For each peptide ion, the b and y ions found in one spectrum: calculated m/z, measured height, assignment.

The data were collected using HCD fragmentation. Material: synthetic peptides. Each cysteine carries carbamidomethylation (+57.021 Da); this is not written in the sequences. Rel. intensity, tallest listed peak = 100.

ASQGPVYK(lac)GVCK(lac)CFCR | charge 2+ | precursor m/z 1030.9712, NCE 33
159.076  11% = b2
175.119  100% = y1
344.156  35% = b4
540.278  24% = b6
703.341  11% = b7
903.457  7% = b8

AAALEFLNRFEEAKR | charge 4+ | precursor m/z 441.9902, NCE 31
143.081  50% = b2
175.119  15% = y1
187.629  3% = y3^2
214.119  8% = b3
252.150  2% = y4^2
303.214  1% = y2
316.672  1% = y5^2
327.203  3% = b4
374.251  2% = y3
388.216  1% = y9^3
390.206  4% = y6^2
437.239  3% = y10^3
456.245  4% = b5
468.257  3% = y7^2
480.253  5% = y11^3
503.294  4% = y4
517.947  9% = y12^3
525.278  15% = y8^2
541.626  2% = y13^3
581.820  28% = y9^2
632.336  1% = y5
655.354  66% = y10^2
719.875  100% = y11^2
776.418  14% = y12^2
779.405  3% = y6
811.936  2% = y13^2
935.506  1% = y7

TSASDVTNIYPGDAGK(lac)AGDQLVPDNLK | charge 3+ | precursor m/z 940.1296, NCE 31
147.113  25% = y1
189.087  3% = b2
260.197  4% = y2
374.240  10% = y3
462.183  1% = b5
489.267  10% = y4
561.251  6% = b6
585.312  1% = y11^2
586.320  100% = y5
685.388  17% = y6
798.472  1% = y7
825.386  3% = b16^2
883.950  11% = y17^2
889.416  19% = b18^2
889.426  19% = b9
1052.490  5% = b10
1067.500  1% = b21^2
1098.579  11% = y10
1169.616  14% = y11
1179.103  11% = y22^2
1206.564  1% = b12
1392.628  1% = b14
1426.754  1% = y13
1766.892  6% = y17

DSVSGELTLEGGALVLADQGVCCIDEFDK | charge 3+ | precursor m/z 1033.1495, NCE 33
147.113  25% = y1
262.140  25% = y2
302.135  12% = b3
409.208  28% = y3
538.251  33% = y4
575.231  19% = b6
653.278  55% = y5
766.362  20% = y6
926.392  35% = y7
1086.423  100% = y8
1216.569  26% = b13
1242.513  93% = y10
1370.572  18% = y11
1485.599  39% = y12
1556.636  51% = y13
1669.720  31% = y14